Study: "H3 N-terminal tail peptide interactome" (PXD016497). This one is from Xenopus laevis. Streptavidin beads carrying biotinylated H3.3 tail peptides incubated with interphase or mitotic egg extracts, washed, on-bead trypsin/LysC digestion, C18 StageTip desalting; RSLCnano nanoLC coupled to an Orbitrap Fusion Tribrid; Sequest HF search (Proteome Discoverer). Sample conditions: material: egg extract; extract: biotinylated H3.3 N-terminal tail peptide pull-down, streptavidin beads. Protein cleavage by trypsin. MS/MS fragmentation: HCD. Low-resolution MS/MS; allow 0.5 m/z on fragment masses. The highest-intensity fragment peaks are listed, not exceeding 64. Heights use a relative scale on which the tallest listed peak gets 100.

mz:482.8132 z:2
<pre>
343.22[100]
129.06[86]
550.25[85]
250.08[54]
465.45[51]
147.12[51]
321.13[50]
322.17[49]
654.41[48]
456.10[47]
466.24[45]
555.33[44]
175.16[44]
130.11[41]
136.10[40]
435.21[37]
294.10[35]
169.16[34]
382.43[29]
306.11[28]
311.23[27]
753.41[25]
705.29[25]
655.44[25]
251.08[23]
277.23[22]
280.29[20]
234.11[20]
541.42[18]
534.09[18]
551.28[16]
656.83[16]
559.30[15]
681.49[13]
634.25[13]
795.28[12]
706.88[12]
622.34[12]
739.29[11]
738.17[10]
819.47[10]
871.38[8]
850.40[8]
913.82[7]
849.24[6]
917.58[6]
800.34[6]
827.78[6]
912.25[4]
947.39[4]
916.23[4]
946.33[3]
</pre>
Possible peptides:
1) NPVVVIPVK - confident
PTMs: none
Mass error: +0.1 ppm
Explained intensity: 36%
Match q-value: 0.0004
Taxon: Xenopus laevis
Precursor neutral mass: 963.612 Da
Peak labels: y1-H2O at 129.06; y1 at 147.12; b3-NH3 at 294.10; b3 at 311.23; y3 at 343.22; y4 at 456.10; y5 at 555.33; b6 at 622.34; y6 at 654.41; y6 13C at 655.44; y7 at 753.41; b8-H2O at 800.34; y8 at 850.40